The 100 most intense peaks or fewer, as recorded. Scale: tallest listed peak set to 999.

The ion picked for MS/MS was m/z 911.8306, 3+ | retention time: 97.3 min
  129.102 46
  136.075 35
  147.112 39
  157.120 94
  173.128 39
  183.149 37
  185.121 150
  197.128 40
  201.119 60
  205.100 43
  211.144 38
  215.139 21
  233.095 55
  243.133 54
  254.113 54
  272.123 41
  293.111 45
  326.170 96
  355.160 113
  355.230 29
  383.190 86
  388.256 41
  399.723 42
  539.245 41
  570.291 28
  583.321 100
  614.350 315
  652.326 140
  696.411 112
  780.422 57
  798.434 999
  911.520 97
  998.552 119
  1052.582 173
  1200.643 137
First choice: AILGPMLLDQPLDGVTTSLPSPEQLK [0.90]
Elemental formula: C122H205N29O39S
Calculated monoisotopic mass: 2732.4670 Da
Matched intensity: 78%
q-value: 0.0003
Source protein: 1-phosphatidylinositol 4,5-bisphosphate phosphodiesterase delta-1 (Plcd1, Q8R3B1)
What each peak is: y7 798.434, y5 614.350, b10 1052.582, int(PSPEQL) 652.326, y11 1200.643, y9 998.552, int(PEQ) 355.160, b7 696.411, b6 583.321, int(PLD) 326.170, int(PLDG) 383.190, y7-18 780.422, y1-18 129.102, y7^2+ 399.723, y3 388.256, int(PSPEQ) 539.245, int(DGV) 272.123, y1 147.112, int(PL) 211.144, int(PL-28) 183.149, b4 355.230, int(PMLLD) 570.291

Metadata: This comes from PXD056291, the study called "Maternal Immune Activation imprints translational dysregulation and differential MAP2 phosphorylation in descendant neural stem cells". organism=Mus musculus. Recorded for this sample: material: neural stem cell line from fetal forebrain. Proteins were subjected to digestion with trypsin. Measured on Q Exactive.